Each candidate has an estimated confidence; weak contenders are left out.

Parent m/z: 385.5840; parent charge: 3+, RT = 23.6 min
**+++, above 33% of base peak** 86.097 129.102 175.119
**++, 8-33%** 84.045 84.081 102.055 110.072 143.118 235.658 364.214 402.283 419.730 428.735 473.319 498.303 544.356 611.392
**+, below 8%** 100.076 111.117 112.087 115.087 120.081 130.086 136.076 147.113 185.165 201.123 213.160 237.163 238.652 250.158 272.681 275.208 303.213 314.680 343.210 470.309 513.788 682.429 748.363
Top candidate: VREIIAAVKR (99%)
Cleavages seen: 6 of 9
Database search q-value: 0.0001
Measured neutral mass: 1153.730 Da
Order taken from the database: V1-I4
Assignments:
imm E-18: 84.045
imm K-17: 84.081
imm L/I: 86.097
imm E: 102.055
imm R-17: 112.087
b2-17(2+): 120.081
y1: 175.119
y4(2+): 237.163
y5(2+): 272.681
y2: 303.213
y3: 402.283
a4: 470.309
y4: 473.319
b4: 498.303
y5: 544.356
b5: 611.392
b6: 682.429

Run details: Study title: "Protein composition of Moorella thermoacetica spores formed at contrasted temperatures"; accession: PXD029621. Species: Moorella thermoacetica ATCC 39073. Recorded for this sample: strain: ATCC 39073; material: spores; treatment: sporulation at 55 °C; medium: meat liver agar; extract: total spore protein extract. Proteins were proteolysed with trypsin. The mass spectrometer used was Exactive Plus, with HCD as the fragmentation method.